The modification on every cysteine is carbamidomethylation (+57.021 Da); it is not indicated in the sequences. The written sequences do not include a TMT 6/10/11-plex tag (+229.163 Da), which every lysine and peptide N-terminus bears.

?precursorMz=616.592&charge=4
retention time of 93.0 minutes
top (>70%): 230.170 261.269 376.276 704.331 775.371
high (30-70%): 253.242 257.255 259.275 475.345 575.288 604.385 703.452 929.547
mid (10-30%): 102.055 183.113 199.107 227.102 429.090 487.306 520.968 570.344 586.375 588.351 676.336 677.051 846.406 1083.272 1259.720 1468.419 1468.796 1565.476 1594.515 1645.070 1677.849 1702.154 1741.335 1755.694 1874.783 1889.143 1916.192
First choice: ESEEAATEKTPEVEVK, 99%
Modifications: only the fixed ones; Formula: C98[13C]12H182N21[15N]3O38; Bonds covered: 9 of 15; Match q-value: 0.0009; Neutral mass: 2462.339 Da; Residues the ladder does not order: E1-E3, T7-T10, P11-E12
Fragment assignments: 102.055 -> immonium E; 199.107 -> int(TP); 227.102 -> int(PE); 230.170 -> tag ion; 376.276 -> y1; 475.345 -> y2; 487.306 -> int(EK); 575.288 -> b3; 586.375 -> y3-H2O; 604.385 -> y3; 676.336 -> a4; 703.452 -> y4; 704.331 -> b4; 775.371 -> b5; 846.406 -> b6; 929.547 -> y6

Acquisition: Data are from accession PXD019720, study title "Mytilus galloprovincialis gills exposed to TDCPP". This sample is of Mytilus galloprovincialis origin. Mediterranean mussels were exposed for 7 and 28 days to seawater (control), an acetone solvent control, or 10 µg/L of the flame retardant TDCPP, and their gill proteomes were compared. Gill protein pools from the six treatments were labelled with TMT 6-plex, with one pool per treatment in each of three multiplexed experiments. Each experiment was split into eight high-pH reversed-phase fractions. Experimental condition: run type: fraction series; material: gills; mixed conditions: control, solvent control (acetone) and TDCPP 10 µg/L at 7 and 28 days; extract: high pH reversed-phase peptide fraction; fraction: fraction 1. Proteolysis was carried out with trypsin. Measured on LTQ Orbitrap Elite.